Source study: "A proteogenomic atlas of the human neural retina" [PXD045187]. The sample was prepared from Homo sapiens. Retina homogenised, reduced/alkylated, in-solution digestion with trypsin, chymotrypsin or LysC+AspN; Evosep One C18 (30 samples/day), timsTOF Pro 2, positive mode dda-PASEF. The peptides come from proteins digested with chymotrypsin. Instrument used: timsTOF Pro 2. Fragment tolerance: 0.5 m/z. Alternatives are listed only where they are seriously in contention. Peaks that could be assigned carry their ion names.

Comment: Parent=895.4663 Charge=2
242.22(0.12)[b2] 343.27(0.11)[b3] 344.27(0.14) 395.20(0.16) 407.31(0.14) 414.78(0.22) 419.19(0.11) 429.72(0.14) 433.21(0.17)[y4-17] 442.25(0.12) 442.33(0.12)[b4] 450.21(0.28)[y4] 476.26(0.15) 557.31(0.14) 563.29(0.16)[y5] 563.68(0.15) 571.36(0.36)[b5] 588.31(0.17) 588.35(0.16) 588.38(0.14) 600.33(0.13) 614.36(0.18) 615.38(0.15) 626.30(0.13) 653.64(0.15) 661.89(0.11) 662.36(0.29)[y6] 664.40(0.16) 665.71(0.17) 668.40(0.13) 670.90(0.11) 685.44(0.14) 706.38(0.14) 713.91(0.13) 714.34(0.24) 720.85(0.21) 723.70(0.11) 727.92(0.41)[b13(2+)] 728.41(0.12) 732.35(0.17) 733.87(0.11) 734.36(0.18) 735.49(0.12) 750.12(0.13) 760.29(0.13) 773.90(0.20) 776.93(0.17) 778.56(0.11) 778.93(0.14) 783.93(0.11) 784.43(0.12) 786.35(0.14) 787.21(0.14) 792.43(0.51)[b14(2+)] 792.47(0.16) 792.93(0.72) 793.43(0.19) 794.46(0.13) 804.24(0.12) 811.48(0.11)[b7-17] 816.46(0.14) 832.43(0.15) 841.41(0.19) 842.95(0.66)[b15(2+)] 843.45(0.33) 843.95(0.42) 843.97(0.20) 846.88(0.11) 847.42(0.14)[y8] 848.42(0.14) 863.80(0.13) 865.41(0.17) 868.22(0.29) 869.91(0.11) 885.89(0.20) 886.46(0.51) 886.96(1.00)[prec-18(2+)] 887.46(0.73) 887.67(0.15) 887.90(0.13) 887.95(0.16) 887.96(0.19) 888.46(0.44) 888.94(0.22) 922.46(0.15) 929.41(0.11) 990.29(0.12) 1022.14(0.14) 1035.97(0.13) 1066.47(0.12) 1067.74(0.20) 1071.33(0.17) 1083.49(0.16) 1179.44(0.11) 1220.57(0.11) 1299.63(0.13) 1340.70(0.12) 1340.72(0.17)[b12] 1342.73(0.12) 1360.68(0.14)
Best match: IKTVETRDGQVINETS
Estimated probability: 0.99
Theoretical neutral mass: 1788.9218 Da
Backbone bonds with an ion: 11 of 15
From protein: Vimentin (VIM, P08670)
Position in protein: 444-459
Observed mass: 1788.918 Da
Termini: one end was not made by the enzyme
Residues the ladder does not order: I1-K2, T6-D8, G9-Q10